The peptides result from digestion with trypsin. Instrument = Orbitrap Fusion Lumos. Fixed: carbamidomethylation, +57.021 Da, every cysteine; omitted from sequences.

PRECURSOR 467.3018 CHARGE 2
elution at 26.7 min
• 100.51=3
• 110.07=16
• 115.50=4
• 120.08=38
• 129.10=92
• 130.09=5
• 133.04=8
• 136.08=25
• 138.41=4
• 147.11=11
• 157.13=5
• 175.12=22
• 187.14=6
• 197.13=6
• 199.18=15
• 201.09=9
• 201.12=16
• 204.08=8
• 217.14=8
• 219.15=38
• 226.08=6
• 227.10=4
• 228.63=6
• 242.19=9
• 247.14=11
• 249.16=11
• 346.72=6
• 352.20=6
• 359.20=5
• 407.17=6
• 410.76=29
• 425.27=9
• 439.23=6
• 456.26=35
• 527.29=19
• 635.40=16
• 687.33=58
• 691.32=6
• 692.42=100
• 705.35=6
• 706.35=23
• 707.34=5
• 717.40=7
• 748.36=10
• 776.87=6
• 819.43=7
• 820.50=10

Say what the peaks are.
110.07: imm(H)
175.12: y1
242.19: b2
346.72: y6++
410.76: y7++
425.27: y3
635.40: y5
692.42: y6
820.50: y7

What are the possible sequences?
* IKGPLHIR, 98%